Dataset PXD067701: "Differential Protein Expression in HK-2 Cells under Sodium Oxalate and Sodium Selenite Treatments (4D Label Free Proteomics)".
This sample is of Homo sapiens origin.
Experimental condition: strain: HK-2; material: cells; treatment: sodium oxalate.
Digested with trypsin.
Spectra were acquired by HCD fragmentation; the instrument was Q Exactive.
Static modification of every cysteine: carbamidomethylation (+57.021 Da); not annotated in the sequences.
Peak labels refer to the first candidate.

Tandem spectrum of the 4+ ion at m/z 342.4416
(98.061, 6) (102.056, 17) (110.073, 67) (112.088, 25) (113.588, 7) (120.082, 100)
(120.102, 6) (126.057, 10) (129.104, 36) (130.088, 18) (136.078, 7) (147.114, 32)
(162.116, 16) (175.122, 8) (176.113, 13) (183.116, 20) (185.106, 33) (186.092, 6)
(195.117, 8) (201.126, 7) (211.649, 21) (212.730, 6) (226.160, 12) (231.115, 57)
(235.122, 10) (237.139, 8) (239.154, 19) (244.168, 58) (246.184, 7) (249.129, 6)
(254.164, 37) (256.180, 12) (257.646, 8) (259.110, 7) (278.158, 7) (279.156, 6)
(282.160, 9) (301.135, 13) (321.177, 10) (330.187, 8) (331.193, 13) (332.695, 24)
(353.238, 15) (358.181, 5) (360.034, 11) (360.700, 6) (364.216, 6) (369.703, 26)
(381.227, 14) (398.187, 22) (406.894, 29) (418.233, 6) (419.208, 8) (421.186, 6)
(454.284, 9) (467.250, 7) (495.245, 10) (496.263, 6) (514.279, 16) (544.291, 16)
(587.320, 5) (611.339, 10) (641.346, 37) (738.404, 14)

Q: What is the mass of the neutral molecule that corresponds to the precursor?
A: Mass (neutral) 1365.737 Da, computed as (m/z − 1.00728) × 4.

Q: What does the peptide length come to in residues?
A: 11 residues.

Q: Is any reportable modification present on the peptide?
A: Modifications to report: none.

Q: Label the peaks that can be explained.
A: 120.082 is immonium F; 110.073 is immonium H; 244.168 is y2; 254.164 is internal-RP; 641.346 is y5; 129.104 is y1-H2O; 147.114 is y1; 369.703 is y6 2+; 112.088 is immonium R-NH3; 398.187 is internal-PYH; 130.088 is y1-NH3; 102.056 is a1; 544.291 is y4; 514.279 is b4-H2O; 381.227 is y3; 738.404 is y6; 331.193 is y8 3+; 301.135 is internal-YH; 256.180 is internal-VR; 226.160 is y2-H2O; 235.122 is internal-HP; 321.177 is y5 2+; 611.339 is b5-H2O; 195.117 is internal-PP; 257.646 is b4-H2O 2+; 136.078 is immonium Y; 259.110 is b2-H2O; 249.129 is a2; 418.233 is y7 2+; 279.156 is y7 3+; 364.216 is y9 3+; 358.181 is b3-H2O

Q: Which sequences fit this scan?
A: EFVRPPPYHPK
ID confidence: 0.99
Close rivals: none close

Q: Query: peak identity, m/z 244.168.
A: Peak at m/z 244.168, assigned y2: the last 2 residues (PK), charge 1+.

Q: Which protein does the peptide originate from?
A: Large ribosomal subunit protein mL38 (MRPL38, Q96DV4), residues 343 to 353.

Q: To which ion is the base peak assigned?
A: The signal at m/z 120.082 corresponds to immonium F, namely the immonium ion of phenylalanine.